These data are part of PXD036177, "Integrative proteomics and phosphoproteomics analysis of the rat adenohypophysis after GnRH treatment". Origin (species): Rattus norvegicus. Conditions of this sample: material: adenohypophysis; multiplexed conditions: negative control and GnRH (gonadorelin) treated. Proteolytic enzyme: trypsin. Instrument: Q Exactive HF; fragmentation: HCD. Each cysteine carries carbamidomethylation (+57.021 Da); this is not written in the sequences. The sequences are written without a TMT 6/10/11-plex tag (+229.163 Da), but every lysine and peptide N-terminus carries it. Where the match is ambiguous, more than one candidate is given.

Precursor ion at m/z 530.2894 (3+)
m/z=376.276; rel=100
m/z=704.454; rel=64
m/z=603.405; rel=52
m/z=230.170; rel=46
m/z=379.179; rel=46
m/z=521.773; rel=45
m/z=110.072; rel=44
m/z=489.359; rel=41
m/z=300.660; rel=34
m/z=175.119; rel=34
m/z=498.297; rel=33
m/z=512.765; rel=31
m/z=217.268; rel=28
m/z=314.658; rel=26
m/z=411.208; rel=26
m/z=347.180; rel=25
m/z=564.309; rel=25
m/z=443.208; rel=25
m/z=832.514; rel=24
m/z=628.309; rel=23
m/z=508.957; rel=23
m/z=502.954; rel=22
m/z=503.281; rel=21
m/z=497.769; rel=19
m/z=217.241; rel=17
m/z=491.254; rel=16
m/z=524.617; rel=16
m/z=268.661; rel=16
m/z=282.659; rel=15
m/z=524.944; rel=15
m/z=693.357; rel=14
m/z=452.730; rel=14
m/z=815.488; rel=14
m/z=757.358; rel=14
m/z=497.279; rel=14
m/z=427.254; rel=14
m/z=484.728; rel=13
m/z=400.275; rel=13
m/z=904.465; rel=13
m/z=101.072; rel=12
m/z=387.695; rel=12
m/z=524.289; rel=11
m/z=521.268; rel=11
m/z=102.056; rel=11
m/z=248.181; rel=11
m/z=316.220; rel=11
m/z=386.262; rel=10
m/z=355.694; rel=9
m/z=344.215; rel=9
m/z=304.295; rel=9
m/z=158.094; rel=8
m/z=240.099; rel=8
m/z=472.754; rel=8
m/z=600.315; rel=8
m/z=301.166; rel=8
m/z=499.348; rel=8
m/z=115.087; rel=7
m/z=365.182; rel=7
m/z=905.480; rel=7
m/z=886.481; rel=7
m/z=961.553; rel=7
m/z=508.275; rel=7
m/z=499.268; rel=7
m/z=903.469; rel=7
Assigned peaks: 376.28 [y1]; 489.36 [y2]; 603.41 [y3]; 704.45 [y4]; 832.51 [y5]; 961.55 [y6]; 344.22 [b1]; 491.25 [b2]; 628.31 [b3]; 314.66 [b3²⁺]; 757.36 [b4]; 379.18 [b4²⁺]; 443.21 [b5²⁺]; 815.49 [y5-NH3]; 427.25 [b2-CH4SO]; 564.31 [b3-CH4SO]; 693.36 [b4-CH4SO]; 484.73 [b6-H2O²⁺]; 316.22 [a1]; 600.32 [a3]; 508.96 [p-CH4SO³⁺]; 524.29 [p-H2O³⁺]; 524.62 [p-NH3³⁺]; 101.07 [immonium Q]; 102.06 [immonium E]; 110.07 [immonium H]; 230.17 [cleaved tag]
Putative IDs: {"NM(ox)HEQTNIK": "99%"}
Mods: oxidation on M2 | Elemental formula: C61[13C]8H115N17[15N]2O21S | Calculated mass: 1587.8445 Da | Precursor mass error: +1.2 ppm | Intensity explained: 55% | From protein: Cytoplasmic phosphatidylinositol transfer protein 1 (Pitpnc1, A0A8I5ZSD8)